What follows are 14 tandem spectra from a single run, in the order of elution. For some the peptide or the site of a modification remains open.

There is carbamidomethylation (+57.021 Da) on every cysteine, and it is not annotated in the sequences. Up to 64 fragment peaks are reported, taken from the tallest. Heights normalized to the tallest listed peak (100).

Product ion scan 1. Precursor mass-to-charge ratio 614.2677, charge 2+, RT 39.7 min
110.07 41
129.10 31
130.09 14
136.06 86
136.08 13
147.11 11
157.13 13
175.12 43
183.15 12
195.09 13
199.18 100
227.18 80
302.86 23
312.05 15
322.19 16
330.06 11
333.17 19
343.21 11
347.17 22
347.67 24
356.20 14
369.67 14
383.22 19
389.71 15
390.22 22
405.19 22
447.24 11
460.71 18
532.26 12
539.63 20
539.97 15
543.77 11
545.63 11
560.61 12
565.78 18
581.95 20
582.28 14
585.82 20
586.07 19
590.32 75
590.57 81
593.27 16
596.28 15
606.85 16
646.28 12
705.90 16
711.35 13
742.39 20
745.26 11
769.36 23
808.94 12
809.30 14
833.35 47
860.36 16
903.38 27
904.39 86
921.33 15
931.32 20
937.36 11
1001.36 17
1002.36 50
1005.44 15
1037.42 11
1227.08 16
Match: LLAGEDGTS(ph)ER (confidence 0.45) / LLAGEDGT(ph)SER (confidence 0.45)
Fragment ions (first sequence): y(1) 175.12, a(2) 199.18, b(2) 227.18, y(6)-H3PO4 646.28, y(9)-H3PO4 903.38, y(9) 1001.36

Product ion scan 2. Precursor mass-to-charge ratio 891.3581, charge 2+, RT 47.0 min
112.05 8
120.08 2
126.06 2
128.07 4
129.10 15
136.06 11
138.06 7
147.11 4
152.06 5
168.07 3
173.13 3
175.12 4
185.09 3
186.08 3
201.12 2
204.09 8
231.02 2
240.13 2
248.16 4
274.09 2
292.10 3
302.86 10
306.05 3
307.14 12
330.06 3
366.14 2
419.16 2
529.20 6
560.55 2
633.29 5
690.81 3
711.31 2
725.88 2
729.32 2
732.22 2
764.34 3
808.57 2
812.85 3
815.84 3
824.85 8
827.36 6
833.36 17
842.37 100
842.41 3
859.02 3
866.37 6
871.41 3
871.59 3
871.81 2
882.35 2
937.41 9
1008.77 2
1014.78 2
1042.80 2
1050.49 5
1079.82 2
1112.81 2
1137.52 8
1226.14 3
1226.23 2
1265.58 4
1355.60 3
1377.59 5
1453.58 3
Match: S(ph)SFDGASLASDKNDCK (confidence 0.60) / SS(ph)FDGASLASDKNDCK (confidence 0.35)
Fragment ions (first sequence): Imm-F 120.08, y(1)-H2O 129.10, y(1) 147.11, internal SL-CO 173.13, internal SL 201.12, y(2) 307.14, b(4)-H3PO4 419.16, y(12)++ 633.29, y(13)++ 690.81, b(7) 732.22, y(14)++ 764.34, p-H3PO4++ 842.37, y(7) 866.37, p-H2O++ 882.35, y(8) 937.41, y(9) 1050.49, y(10) 1137.52, y(12) 1265.58, b(14)-H3PO4 1377.59

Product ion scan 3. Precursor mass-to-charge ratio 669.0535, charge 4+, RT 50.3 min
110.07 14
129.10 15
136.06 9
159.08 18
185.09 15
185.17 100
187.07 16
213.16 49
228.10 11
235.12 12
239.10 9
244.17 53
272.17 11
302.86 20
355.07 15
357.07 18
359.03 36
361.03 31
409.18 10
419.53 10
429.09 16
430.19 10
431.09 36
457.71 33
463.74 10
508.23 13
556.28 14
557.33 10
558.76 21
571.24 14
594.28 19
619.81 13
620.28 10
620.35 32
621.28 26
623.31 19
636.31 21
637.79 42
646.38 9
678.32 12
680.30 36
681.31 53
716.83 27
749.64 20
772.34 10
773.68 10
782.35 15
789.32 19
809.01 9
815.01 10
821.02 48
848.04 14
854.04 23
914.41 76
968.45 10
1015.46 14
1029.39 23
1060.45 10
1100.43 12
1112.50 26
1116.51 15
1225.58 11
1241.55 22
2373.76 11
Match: IVTIHECDSGEASSATTPHPATS(ph)PK (confidence 0.90) / IVTIHECDSGEASSATTPHPAT(ph)SPK (confidence 0.10)
Error: +2.2 ppm; Explained intensity: 60%; Bonds covered: 15 of 24
Fragment ions (first sequence): Imm-H 110.07, y(1)-H2O 129.10, internal AS 159.08, a(2) 185.17, internal GE 187.07, b(2) 213.16, internal PH 235.12, y(2) 244.17, y(7)++ 409.18, y(8)++ 457.71, y(9)++ 508.23, y(10)++ 558.76, y(11)++ 594.28, b(11)++ 621.28, y(12)++ 637.79, y(6) 680.30, y(13)++ 681.31, y(14)++ 716.83, y(21)+++ 749.64, y(15)-H2O++ 772.34, y(23)+++ 821.02, y(24)+++ 854.04, y(8) 914.41, b(8) 968.45, y(9) 1015.46, b(10) 1112.50, y(10) 1116.51, b(11) 1241.55

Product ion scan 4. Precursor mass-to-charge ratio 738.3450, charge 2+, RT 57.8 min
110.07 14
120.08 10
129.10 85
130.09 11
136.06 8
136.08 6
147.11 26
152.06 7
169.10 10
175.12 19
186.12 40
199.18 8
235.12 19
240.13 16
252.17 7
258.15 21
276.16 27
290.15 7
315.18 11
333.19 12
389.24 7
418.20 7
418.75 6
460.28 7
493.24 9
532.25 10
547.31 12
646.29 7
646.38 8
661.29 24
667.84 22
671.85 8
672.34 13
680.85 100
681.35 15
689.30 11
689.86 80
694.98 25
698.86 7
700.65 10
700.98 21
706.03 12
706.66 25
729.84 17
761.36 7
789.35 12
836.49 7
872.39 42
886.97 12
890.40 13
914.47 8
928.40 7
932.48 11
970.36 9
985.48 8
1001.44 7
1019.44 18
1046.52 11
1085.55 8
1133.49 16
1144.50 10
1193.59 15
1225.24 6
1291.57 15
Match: GKFNTS(ph)DVSAIEK (confidence 0.90) / GKFNT(ph)SDVSAIEK (confidence 0.10)
Error: +3.4 ppm; Explained intensity: 27%; Bonds covered: 9 of 12
Fragment ions (first sequence): Imm-F 120.08, y(1)-H2O 129.10, y(1)-NH3 130.09, y(1) 147.11, b(2)-NH3 169.10, b(2) 186.12, y(2)-H2O 258.15, y(2) 276.16, b(3)-H2O 315.18, b(3) 333.19, y(3) 389.24, y(4) 460.28, y(5) 547.31, y(6) 646.38, y(8) 928.40

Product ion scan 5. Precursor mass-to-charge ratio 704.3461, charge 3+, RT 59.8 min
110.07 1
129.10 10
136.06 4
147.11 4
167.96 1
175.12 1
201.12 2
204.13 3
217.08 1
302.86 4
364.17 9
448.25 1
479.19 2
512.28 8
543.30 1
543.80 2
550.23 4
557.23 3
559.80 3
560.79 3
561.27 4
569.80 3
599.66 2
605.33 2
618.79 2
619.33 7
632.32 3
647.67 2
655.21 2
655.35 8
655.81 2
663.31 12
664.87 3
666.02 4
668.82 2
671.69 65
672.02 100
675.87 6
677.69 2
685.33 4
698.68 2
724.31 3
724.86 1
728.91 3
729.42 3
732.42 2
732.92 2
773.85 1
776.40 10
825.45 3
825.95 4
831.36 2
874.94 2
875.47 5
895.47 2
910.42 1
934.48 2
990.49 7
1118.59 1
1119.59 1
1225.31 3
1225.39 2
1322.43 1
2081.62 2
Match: TDS(ph)RDKPLKDVIIADCGK (confidence 0.95)
Error: +1.7 ppm; Explained intensity: 82%; Bonds covered: 13 of 17
Fragment ions: y(1)-H2O 129.10, y(1) 147.11, y(2) 204.13, b(2) 217.08, y(3) 364.17, y(4) 479.19, b(9)-H3PO4++ 512.28, y(5) 550.23, b(5)-H3PO4 557.23, y(10)++ 559.80, b(9)++ 561.27, b(10)-H3PO4++ 569.80, b(10)++ 618.79, b(11)-H3PO4++ 619.33, y(16)+++ 632.32, b(5) 655.21, y(6) 663.31, y(12)++ 664.87, p-H3PO4+++ 671.69, p-H3PO4+++ iso1 672.02, b(12)-H3PO4++ 675.87, b(6)-H3PO4 685.33, b(12)++ 724.86, y(13)++ 728.91, y(13)++ iso1 729.42, b(13)-H3PO4++ 732.42, b(13)-H3PO4++ iso1 732.92, y(7) 776.40, b(15)-H3PO4++ 825.45, b(15)-H3PO4++ iso1 825.95, y(8) 875.47, b(8)-H3PO4 895.47, y(9) 990.49, y(10) 1118.59, y(10) iso1 1119.59

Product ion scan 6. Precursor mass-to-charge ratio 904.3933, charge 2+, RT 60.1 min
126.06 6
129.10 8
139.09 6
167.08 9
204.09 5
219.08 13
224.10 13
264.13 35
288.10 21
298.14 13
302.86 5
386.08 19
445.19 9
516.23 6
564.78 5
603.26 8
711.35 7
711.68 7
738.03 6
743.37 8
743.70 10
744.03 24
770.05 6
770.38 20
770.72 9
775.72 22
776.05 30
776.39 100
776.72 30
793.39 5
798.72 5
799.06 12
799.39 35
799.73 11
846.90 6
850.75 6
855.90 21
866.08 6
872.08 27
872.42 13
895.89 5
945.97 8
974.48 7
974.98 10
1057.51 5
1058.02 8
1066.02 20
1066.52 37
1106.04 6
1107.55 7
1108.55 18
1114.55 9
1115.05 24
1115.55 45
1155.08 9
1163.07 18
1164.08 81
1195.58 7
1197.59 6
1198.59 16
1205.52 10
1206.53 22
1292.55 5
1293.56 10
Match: DSLEASPVLEDNSS(ph)HK (confidence 0.45) / DSLEASPVLEDNS(ph)SHK (confidence 0.45)
Fragment ions (first sequence): y(1)-H2O 129.10, b(3)-H2O 298.14, b(4) 445.19, b(5) 516.23, b(6) 603.26, p-NH3++ 895.89, y(10)-H3PO4 1107.55, y(10) 1205.52, y(11) 1292.55

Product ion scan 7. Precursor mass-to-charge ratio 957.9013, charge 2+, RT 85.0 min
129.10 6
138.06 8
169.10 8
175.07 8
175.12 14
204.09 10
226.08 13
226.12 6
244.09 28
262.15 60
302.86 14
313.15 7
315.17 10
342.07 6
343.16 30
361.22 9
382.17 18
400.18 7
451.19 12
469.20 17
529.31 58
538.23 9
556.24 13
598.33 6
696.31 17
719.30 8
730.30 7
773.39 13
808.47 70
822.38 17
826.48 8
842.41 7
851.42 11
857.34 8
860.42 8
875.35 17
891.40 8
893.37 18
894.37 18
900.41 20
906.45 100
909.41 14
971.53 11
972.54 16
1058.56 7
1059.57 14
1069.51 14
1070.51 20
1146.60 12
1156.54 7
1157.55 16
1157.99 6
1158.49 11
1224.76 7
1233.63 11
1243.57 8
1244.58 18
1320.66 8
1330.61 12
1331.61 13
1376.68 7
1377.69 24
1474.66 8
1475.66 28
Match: SSS(ph)VGSSSSYPIS(ph)PAVSR (confidence 0.90) / SS(ph)SVGSSSSYPIS(ph)PAVSR (confidence 0.05)
Error: +3.7 ppm; Explained intensity: 50%; Bonds covered: 13 of 17
Fragment ions (first sequence): internal PA 169.10, b(2) 175.07, y(1) 175.12, b(3)-H3PO4 244.09, y(2) 262.15, b(3) 342.07, b(4)-H3PO4 343.16, y(3) 361.22, b(5)-H3PO4 400.18, y(5) 529.31, y(6)-H3PO4 598.33, y(6) 696.31, y(8)-H3PO4 808.47, y(8) 906.45, y(9)-H3PO4 971.53, y(10)-H3PO4 1058.56, y(9) 1069.51, y(10) 1156.54, y(11) 1243.57, y(12) 1330.61, y(12) iso1 1331.61, y(14)-H3PO4 1376.68, y(14) 1474.66

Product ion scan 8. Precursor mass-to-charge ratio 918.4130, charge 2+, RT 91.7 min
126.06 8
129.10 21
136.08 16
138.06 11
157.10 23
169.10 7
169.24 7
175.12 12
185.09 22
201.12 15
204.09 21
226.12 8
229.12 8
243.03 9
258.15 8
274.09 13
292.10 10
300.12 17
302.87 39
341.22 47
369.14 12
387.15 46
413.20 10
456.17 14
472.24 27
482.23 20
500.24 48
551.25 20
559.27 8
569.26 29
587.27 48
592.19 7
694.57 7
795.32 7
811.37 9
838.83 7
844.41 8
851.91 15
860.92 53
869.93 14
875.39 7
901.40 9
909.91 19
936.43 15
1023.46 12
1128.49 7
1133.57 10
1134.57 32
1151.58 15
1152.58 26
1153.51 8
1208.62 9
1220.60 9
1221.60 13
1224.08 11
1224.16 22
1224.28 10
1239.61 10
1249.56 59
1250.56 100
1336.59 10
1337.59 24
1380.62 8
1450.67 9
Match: SPSDLSPESPMLSS(ph)PPK (confidence 0.75) / SPSDLSPESPMLS(ph)SPPK (confidence 0.20)
Fragment ions (first sequence): y(1)-H2O 129.10, a(2) 157.10, b(2) 185.09, internal PSD 300.12, y(3) 341.22, b(4)-H2O 369.14, b(4) 387.15, internal PSDL 413.20, a(5) 472.24, b(5)-H2O 482.23, b(5) 500.24, a(6) 559.27, b(6)-H2O 569.26, b(6) 587.27, y(8) 936.43, y(9) 1023.46, b(11) 1128.49, y(11)-H3PO4 1151.58, y(11) 1249.56, y(12) 1336.59

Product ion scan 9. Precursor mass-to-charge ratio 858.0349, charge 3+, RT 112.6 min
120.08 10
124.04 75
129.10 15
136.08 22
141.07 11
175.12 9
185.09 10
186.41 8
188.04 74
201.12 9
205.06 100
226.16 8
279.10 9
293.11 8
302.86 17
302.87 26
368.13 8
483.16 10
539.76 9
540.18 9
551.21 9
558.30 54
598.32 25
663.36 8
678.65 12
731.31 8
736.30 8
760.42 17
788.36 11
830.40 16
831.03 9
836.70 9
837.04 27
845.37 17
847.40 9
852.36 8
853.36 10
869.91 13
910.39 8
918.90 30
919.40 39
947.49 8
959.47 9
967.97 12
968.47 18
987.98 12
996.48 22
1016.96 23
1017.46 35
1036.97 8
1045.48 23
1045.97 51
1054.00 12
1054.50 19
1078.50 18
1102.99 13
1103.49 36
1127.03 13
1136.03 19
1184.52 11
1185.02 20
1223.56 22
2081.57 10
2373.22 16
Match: GM(ox)YDGPVFDLTTT(ph)PKGGT(ph)PAGSAR (confidence 0.65) / GM(ox)YDGPVFDLTT(ph)TPKGGT(ph)PAGSAR (confidence 0.15) / GM(ox)YDGPVFDLT(ph)TTPKGGT(ph)PAGSAR (confidence 0.10)
Fragment ions (first sequence): Imm-F 120.08, Imm-Y 136.08, b(2)-CH4SO 141.07, y(1) 175.12, b(2) 205.06, b(3) 368.13, b(4) 483.16, y(11)++ 539.76, b(5) 540.18, y(6) 558.30, y(14)++ 731.31, b(7) 736.30, p-CH4SO+++ 836.70, y(16)++ 845.37, p-NH3+++ 852.36, y(9) 853.36, y(17)-H3PO4++ 869.91, y(17)-NH3++ 910.39, y(17)++ 918.90, y(17)++ iso1 919.40, y(19)-H3PO4++ 967.97, y(19)-H3PO4++ iso1 968.47, y(20)-H3PO4++ 996.48, y(19)++ 1016.96, y(19)++ iso1 1017.46, y(20)++ 1045.48, y(20)++ iso1 1045.97, y(21)-H3PO4++ 1054.00, y(21)-H3PO4++ iso1 1054.50, y(11) 1078.50, y(21)++ 1102.99, y(22)++ 1184.52, y(22)++ iso1 1185.02

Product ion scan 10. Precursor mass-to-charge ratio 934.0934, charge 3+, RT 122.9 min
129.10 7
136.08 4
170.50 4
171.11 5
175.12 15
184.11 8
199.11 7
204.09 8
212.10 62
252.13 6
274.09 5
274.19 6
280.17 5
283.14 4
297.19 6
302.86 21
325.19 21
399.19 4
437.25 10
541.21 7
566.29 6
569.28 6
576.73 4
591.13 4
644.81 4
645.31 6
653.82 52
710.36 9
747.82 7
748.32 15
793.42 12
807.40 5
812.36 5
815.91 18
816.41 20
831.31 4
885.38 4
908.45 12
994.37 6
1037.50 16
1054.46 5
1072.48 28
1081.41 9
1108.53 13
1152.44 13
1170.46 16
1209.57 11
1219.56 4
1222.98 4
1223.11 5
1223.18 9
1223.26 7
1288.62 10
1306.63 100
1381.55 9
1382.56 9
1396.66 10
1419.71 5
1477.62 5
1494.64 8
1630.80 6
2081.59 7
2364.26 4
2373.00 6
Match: YPS(ph)PPM(ox)GSVSAPNLPTAEDNLEYVR (confidence 0.90) / YPSPPM(ox)GS(ph)VSAPNLPTAEDNLEYVR (confidence 0.10)
Error: +4.3 ppm; Explained intensity: 76%; Bonds covered: 12 of 24
Fragment ions (first sequence): Imm-Y 136.08, internal PT-CO 171.11, y(1) 175.12, internal PN-CO 184.11, internal PT 199.11, internal PN 212.10, y(2) 274.19, internal APN 283.14, internal PNL 325.19, internal PTAE 399.19, y(3) 437.25, y(4) 566.29, y(11)-H2O++ 644.81, y(11)++ 653.82, y(12)++ 710.36, y(6) 793.42, y(14)-NH3++ 807.40, y(14)++ 815.91, y(14)++ iso1 816.41, y(7) 908.45, b(9)-H2O 994.37, y(8) 1037.50, b(11)-H3PO4 1072.48, b(10)-H2O 1081.41, y(9) 1108.53, b(11)-H2O 1152.44, b(11) 1170.46, y(10) 1209.57, y(11)-H2O 1288.62, y(11) 1306.63, b(13) 1381.55, b(13) iso1 1382.56, b(14)-H3PO4 1396.66, y(12) 1419.71, b(14)-NH3 1477.62, b(14) 1494.64, y(14) 1630.80

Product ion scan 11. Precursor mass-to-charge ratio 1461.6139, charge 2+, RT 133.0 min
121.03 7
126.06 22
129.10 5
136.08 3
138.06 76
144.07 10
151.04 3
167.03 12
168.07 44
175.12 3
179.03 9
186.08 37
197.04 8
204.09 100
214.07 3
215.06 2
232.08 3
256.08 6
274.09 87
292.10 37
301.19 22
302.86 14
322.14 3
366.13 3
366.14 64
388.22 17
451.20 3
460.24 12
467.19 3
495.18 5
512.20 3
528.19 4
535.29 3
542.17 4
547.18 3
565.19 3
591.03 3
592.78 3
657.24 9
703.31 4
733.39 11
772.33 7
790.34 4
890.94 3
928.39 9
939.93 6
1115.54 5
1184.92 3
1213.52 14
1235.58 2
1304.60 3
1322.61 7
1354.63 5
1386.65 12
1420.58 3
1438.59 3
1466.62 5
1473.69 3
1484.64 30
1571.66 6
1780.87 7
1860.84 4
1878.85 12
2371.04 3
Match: AYSYFASSS(ph)PPLSPSSPSES(ph)PTFSPGK (confidence 0.70) / AYSYFASS(ph)SPPLSPSSPSES(ph)PTFSPGK (confidence 0.15)
Fragment ions (first sequence): y(1)-H2O 129.10, Imm-Y 136.08, y(3) 301.19, b(3) 322.14, y(4) 388.22, b(4)-H2O 467.19, y(5) 535.29, b(6) 703.31, y(7) 733.39, b(7)-H2O 772.33, b(7) 790.34, y(18)-H3PO4++ 890.94, y(18)++ 939.93, y(11)-H3PO4 1115.54, y(11) 1213.52, y(14)-H3PO4 1386.65, b(13)-H2O 1420.58, b(13) 1438.59, y(14)-H2O 1466.62, y(15)-H3PO4 1473.69, y(14) 1484.64, y(15) 1571.66, y(18)-H3PO4 1780.87, y(18)-H2O 1860.84, y(18) 1878.85

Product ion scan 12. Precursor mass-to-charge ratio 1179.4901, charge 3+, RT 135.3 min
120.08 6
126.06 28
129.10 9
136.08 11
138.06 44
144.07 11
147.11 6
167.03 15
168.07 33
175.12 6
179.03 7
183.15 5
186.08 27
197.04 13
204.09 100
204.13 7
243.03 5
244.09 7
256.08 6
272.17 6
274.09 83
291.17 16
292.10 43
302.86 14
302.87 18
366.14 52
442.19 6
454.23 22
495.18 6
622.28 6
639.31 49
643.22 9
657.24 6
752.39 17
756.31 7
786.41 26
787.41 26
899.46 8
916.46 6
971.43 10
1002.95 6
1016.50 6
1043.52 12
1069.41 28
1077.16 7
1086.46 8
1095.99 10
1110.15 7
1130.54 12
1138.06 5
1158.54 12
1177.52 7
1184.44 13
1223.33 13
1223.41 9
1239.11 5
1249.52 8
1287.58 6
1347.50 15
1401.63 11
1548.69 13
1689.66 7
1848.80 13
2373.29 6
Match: KEDSDDS(ph)LVDYGEGVNGQFNEDGSFIGQYSGK (confidence 0.55) / KEDS(ph)DDSLVDYGEGVNGQFNEDGSFIGQYSGK (confidence 0.40)
Fragment ions (first sequence): Imm-F 120.08, y(1)-H2O 129.10, Imm-Y 136.08, y(1) 147.11, y(2) 204.13, internal GEG 244.09, y(3) 291.17, b(4)-H2O 442.19, y(4) 454.23, internal DS(ph)LV 495.18, y(6)-NH3 622.28, y(6) 639.31, y(7) 752.39, y(8) 899.46, b(9)-H3PO4 971.43, y(10) 1043.52, b(9) 1069.41, b(10)-H3PO4 1086.46, y(11) 1158.54, b(10) 1184.44, b(11)-H3PO4 1249.52, y(12) 1287.58, b(11) 1347.50, y(13) 1401.63, y(14) 1548.69, b(15) 1689.66

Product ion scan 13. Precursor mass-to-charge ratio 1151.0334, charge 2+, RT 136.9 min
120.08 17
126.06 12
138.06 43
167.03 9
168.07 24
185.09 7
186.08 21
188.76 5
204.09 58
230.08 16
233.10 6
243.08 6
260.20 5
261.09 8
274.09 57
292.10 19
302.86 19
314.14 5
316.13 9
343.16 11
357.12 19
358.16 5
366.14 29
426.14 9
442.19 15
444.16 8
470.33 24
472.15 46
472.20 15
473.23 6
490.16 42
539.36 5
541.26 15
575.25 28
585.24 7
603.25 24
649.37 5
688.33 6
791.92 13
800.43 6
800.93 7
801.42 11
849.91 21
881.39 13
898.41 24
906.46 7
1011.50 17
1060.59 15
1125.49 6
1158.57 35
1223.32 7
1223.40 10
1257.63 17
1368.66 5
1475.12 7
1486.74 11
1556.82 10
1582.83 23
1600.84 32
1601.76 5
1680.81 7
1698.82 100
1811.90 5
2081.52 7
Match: EMNDLPDTQVFICTS(ph)PLLK (confidence 0.95)
Error: +2.3 ppm; Explained intensity: 59%; Bonds covered: 11 of 18
Fragment ions: Imm-F 120.08, internal ND 230.08, a(2) 233.10, b(2)-H2O 243.08, y(2) 260.20, b(2) 261.09, internal PDT 314.14, internal NDL 343.16, b(3)-H2O 357.12, internal PDTQ 442.19, y(4) 470.33, b(4)-H2O 472.15, b(4) 490.16, y(5)-H3PO4 539.36, internal PDTQV 541.26, a(5) 575.25, b(5)-H2O 585.24, b(5) 603.25, internal PDTQVF 688.33, y(7)-H3PO4 800.43, y(14)-H3PO4++ 800.93, y(14)++ 849.91, y(7)-NH3 881.39, y(7) 898.41, y(15)++ 906.46, y(8) 1011.50, y(9)-H3PO4 1060.59, b(10)-H2O 1125.49, y(9) 1158.57, y(10) 1257.63, y(11)-NH3 1368.66, y(12) 1486.74, y(14)-H3PO4 1600.84, y(13) 1601.76, y(14)-H2O 1680.81, y(14) 1698.82, y(15) 1811.90

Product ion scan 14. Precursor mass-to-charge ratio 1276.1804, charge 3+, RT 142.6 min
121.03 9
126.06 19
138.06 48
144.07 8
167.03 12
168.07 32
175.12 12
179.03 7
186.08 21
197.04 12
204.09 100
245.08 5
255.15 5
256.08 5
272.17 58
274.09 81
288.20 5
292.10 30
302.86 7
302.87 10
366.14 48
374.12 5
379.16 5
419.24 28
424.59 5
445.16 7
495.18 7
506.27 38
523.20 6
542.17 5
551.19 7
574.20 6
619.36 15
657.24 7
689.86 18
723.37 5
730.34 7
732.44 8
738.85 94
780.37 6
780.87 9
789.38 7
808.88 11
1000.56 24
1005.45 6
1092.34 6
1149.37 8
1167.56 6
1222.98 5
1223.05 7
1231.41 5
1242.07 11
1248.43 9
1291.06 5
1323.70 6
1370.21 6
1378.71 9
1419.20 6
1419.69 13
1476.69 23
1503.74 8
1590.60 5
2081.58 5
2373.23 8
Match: AEDEECENDGVGGNLLCSYGT(ph)PPDS(ph)PGNLLSFPR (confidence 0.65) / AEDEECENDGVGGNLLCS(ph)YGTPPDS(ph)PGNLLSFPR (confidence 0.20) / AEDEECENDGVGGNLLCSY(ph)GTPPDS(ph)PGNLLSFPR (confidence 0.05)
Fragment ions (first sequence): y(1) 175.12, y(2)-NH3 255.15, y(2) 272.17, internal EDE 374.12, y(3) 419.24, b(4) 445.16, y(4) 506.27, b(5) 574.20, y(5) 619.36, y(13)-H3PO4++ 689.86, y(13)-NH3++ 730.34, y(6) 732.44, y(13)++ 738.85, y(14)-H3PO4++ 780.37, y(14)-H3PO4++ iso1 780.87, y(15)-H3PO4++ 808.88, y(9) 1000.56, b(9) 1092.34, b(10) 1149.37, y(10) 1167.56, b(11)-NH3 1231.41, b(11) 1248.43, y(13)-H3PO4 1378.71, y(13) 1476.69

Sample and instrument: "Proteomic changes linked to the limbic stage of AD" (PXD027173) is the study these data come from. Sample from Homo sapiens. Recorded for this sample: material: brain tissue, entorhinal cortex; clinical group: Alzheimer's disease (Braak stage III-IV); extract: Fe(III)-IMAC phosphopeptide enrichment. Protein digestion was performed with trypsin. The instrument in this experiment was Q Exactive HF; ions were fragmented by HCD.